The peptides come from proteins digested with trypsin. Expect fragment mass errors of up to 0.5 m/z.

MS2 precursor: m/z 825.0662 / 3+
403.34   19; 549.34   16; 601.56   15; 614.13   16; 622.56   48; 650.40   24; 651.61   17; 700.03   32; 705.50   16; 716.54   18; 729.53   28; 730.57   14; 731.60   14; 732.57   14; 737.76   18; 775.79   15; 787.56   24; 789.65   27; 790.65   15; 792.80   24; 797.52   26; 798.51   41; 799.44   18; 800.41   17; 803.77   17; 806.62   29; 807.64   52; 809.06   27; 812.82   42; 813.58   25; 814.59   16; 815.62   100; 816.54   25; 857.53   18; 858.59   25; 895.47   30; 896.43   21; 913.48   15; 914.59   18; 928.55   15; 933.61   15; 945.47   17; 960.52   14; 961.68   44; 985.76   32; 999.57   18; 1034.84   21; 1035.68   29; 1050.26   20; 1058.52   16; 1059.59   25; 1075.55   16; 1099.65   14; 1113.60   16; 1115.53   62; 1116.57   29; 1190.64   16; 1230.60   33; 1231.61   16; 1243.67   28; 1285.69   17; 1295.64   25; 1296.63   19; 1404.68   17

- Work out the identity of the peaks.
  * 601.56 = y5
* 716.54 = y6 +D
* 787.56 = y7 +A
* 858.59 = y8 +A
* 945.47 = y9 +S
* 1059.59 = y10 +N
* 1243.67 = y12 +PS
* 622.56 = y12(2+)
* 1099.65 = y21(2+)
* 815.62 = b7
* 999.57 = b9 +LA
* 1230.60 = b11 +C(+57.02)A
* 1050.26 = b20(2+)
* 816.54 = b7 iso1
* 1231.61 = b11 iso1

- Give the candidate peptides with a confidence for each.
  FQSDSHILAC(+57.02)APSNSAADLLAER
Reliability: very strong
Next best: none

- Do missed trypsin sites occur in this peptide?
  Zero.